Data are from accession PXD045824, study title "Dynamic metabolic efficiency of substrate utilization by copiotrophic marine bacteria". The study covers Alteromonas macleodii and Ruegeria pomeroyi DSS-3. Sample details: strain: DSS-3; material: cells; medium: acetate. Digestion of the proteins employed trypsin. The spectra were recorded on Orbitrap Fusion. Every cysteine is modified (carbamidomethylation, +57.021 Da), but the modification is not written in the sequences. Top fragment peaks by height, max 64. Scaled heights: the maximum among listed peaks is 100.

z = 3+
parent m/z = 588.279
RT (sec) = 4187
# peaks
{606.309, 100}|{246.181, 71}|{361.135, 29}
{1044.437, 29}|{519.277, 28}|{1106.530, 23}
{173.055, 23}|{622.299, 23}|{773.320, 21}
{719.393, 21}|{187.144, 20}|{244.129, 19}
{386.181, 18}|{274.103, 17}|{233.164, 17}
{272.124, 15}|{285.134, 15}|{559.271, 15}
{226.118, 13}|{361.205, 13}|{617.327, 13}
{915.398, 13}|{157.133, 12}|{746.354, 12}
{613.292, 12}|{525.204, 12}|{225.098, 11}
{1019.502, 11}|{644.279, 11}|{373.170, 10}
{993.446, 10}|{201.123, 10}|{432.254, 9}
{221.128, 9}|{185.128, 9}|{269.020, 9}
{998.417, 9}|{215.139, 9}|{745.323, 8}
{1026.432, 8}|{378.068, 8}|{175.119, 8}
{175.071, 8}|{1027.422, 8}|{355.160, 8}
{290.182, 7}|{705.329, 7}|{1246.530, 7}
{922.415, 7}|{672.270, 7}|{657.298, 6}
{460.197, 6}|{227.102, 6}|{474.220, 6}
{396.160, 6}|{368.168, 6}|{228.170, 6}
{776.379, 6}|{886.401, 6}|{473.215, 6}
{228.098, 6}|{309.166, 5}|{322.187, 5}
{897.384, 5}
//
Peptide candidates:
- DGVTFHSGNELSSADVK - near certain
Modified residues: none | Formula: C74H115N21O29 | Calculated mass: 1761.8170 Da | Bond coverage: 12 of 16 | From protein: Oligopeptide/dipeptide ABC transporter, periplasmic substrate-binding protein (SPO3774, Q5LLZ1) | Position in protein: 91-107 | Organism: Ruegeria pomeroyi | Precursor neutral mass: 1761.815 Da
Peaks accounted for: 246.181 -> y2 +VK; 361.205 -> y3 +D; 519.277 -> y5 +SA; 606.309 -> y6 +S; 719.393 -> y7 +L; 1019.502 -> y10 +GNE; 1106.530 -> y11 +S; 622.299 -> y12(2+) +H; 746.354 -> y14(2+) +TF; 173.055 -> b2 +DG; 272.124 -> b3 +V; 373.170 -> b4 +T; 657.298 -> b6 +FH; 915.398 -> b9 +SGN; 1044.437 -> b10 +E; 228.170 -> y2-18; 613.292 -> y12-18(2+); 355.160 -> b4-18; 897.384 -> b9-18; 1026.432 -> b10-18; 244.129 -> a3; 175.071 -> internal SS; 201.123 -> internal VT; 225.098 -> internal HS; 274.103 -> internal SAD; 285.134 -> internal FH; 361.135 -> internal SSAD; 368.168 -> internal TFH-18; 386.181 -> internal TFH; 396.160 -> internal HSGN; 473.215 -> internal TFHS